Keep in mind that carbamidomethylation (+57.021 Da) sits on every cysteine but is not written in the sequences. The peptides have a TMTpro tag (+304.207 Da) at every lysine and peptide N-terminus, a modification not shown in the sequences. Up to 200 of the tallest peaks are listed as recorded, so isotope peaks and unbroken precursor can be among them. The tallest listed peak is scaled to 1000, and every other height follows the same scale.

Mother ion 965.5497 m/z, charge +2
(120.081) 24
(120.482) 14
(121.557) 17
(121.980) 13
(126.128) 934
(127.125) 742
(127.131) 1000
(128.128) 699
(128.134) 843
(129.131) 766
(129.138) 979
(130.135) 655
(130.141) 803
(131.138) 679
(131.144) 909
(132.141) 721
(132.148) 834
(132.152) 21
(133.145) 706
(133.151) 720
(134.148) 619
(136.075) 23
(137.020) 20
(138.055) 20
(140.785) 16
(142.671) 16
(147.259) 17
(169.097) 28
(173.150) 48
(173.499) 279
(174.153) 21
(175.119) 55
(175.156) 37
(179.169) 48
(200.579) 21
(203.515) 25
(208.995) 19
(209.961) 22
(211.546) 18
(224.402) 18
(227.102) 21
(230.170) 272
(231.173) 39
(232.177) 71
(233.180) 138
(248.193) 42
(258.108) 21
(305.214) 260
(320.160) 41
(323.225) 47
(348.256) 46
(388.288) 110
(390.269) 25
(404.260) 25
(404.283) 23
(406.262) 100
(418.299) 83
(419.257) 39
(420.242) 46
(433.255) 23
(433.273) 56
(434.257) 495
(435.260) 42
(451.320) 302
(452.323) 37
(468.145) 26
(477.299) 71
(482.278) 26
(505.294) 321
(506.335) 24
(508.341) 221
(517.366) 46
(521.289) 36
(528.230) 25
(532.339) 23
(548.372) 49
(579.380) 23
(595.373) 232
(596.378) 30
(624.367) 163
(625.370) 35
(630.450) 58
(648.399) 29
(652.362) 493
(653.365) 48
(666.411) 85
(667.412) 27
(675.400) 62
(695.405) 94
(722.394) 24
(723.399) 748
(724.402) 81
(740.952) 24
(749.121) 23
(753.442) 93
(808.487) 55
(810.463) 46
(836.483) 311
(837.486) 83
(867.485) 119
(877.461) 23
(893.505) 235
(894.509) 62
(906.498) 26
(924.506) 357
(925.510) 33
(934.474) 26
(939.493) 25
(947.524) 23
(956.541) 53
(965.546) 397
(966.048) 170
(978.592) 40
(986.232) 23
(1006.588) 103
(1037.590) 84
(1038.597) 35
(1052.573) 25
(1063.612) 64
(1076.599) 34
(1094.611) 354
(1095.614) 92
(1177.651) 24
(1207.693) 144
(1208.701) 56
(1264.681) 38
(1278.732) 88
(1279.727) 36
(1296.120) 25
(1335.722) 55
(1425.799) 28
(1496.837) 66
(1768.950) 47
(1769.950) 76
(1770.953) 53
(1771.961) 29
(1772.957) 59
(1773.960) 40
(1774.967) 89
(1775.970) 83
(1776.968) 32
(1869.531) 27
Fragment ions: 120.08: imm F; 126.13: reporter ion; 127.13: reporter ion; 127.13: reporter ion; 128.13: reporter ion; 128.13: reporter ion; 129.13: reporter ion; 129.14: reporter ion; 130.14: reporter ion; 130.14: reporter ion; 131.14: reporter ion; 131.14: reporter ion; 132.14: reporter ion; 132.15: reporter ion; 132.15: reporter ion; 133.15: reporter ion; 133.15: reporter ion; 134.15: reporter ion; 305.21: cleaved tag; 406.26: a1; 434.26: b1; 435.26: b1 M+1; 451.32: y1; 452.32: y1 M+1; 477.30: a2; 505.29: b2; 508.34: y2; 595.37: y3; 596.38: y3 M+1; 624.37: a3; 625.37: a3 M+1; 648.40: y4-H2O; 652.36: b3; 653.37: b3 M+1; 666.41: y4; 667.41: y4 M+1; 695.41: a4; 723.40: b4; 724.40: b4 M+1; 753.44: y5; 808.49: a5; 810.46: y6; 836.48: b5; 837.49: b5 M+1; 867.49: y7; 893.51: b6; 894.51: b6 M+1; 906.50: y8-H2O; 924.51: y8; 925.51: y8 M+1; 956.54: p-H2O++; 965.55: p++; 966.05: p++ M+1; 978.59: a7; 1006.59: b7; 1037.59: y9; 1038.60: y9 M+1; 1063.61: b8; 1076.60: y10-H2O; 1094.61: y10; 1095.61: y10 M+1; 1177.65: b10; 1207.69: y11; 1208.70: y11 M+1; 1264.68: b11; 1278.73: y12; 1279.73: y12 M+1; 1335.72: b12; 1425.80: y13; 1496.84: y14
Candidate sequences:
1. EAFAIGLGGGSASGK (99%)
Calculated mass: 1929.0817 Da
Intensity explained: 86%
From protein: Uridine-cytidine kinase (Uckl1, A0A8I6GA89)
Protein positions: 97-111
Taxon: Rattus norvegicus
Precursor neutral mass: 1929.085 Da
Order taken from the database: none

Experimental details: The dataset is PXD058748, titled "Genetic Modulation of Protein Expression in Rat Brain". The sample originates from Rattus norvegicus. Sample details: material: whole brain. Cleavage enzyme: trypsin. Recorded with HCD fragmentation (instrument: Orbitrap Fusion).